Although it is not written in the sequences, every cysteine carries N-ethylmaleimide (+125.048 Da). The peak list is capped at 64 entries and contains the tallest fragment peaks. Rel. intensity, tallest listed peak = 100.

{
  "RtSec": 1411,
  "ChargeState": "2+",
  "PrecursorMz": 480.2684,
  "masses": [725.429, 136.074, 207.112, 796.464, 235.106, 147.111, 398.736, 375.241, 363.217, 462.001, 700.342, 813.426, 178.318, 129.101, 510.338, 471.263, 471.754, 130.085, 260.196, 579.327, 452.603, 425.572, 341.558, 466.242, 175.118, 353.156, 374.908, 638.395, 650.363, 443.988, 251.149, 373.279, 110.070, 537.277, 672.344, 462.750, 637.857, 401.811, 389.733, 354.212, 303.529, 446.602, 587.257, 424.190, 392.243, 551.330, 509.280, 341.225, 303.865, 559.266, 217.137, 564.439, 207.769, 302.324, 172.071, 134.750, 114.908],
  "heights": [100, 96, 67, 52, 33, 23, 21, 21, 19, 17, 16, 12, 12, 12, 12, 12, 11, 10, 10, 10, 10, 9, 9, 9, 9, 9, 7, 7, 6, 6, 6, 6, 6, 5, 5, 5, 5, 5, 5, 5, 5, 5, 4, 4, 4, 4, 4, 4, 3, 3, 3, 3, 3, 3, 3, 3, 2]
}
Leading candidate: YASQHLIK [low, 50%] or YASQHLLK [low, 50%]
These differ only by I and L, which have the same mass.
Measured neutral mass: 958.522 Da
Fragment ions (top candidate):
147.111 → y1
260.196 → y2
373.279 → y3
510.338 → y4
638.395 → y5
725.429 → y6
363.217 → y6^2+
796.464 → y7
398.736 → y7^2+
235.106 → b2
587.257 → b5
700.342 → b6
813.426 → b7
129.101 → y1-18
130.085 → y1-17
354.212 → y6-18^2+
389.733 → y7-18^2+
207.112 → a2
672.344 → a6
471.263 → precursor-18^2+
471.754 → precursor-17^2+
251.149 → HL internal
353.156 → SQH internal
424.190 → ASQH internal
466.242 → SQHL internal
110.070 → H immonium
136.074 → Y immonium

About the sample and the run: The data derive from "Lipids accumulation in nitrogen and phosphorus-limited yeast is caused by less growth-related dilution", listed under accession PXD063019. Species in the dataset: Yarrowia lipolytica and Rhodotorula toruloides. Digestion of the proteins employed trypsin. Fragment ions were generated by HCD.